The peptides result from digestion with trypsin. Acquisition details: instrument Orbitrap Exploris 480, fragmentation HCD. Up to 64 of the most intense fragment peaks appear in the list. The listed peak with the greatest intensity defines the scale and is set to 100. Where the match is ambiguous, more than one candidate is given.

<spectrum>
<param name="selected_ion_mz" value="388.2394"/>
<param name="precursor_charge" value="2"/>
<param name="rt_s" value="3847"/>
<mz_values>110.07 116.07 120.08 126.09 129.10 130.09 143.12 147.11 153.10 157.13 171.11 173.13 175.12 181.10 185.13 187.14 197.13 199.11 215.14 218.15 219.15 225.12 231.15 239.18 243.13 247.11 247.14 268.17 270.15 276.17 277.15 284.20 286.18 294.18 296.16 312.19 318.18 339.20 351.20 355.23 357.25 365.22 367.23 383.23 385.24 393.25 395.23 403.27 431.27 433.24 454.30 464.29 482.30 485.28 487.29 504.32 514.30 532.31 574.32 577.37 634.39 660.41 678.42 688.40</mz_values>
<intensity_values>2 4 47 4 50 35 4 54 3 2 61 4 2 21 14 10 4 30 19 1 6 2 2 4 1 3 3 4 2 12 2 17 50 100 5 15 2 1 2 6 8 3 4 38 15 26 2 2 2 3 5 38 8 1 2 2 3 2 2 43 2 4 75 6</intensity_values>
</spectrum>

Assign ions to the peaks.
294.18 is y2, 678.42 is y6, 171.11 is a2, 147.11 is y1, 286.18 is internal TLA, 129.10 is y1-H2O, 120.08 is immonium F, 577.37 is y5, 383.23 is b4, 464.29 is y4, 130.09 is y1-NH3, 199.11 is b2, 393.25 is y3, 181.10 is b2-H2O, 215.14 is internal TL, 284.20 is a3, 385.24 is internal TLAV, 312.19 is b3, 185.13 is internal LA, 276.17 is y2-H2O, 187.14 is internal TL-CO, 482.30 is b5, 355.23 is a4, 219.15 is internal VF-CO, 454.30 is a5, 268.17 is internal TLA-H2O, 660.41 is y6-H2O, 197.13 is internal TL-H2O, 365.22 is b4-H2O, 247.14 is internal VF, 277.15 is y2-NH3, 431.27 is internal LAVF, 157.13 is internal LA-CO, 318.18 is internal AVF

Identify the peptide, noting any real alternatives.
PTLAVFK
ID confidence: almost certain, 99%

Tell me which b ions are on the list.
b2, b3, b4 and b5.

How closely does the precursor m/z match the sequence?
We calculate m/z 388.2393, so the error is +0.3 ppm.

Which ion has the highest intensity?
m/z: 294.18 | Ion: y2 | Description: the last 2 residues (FK), charge 1+

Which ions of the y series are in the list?
y1, y2, y3, y4, y5 and y6.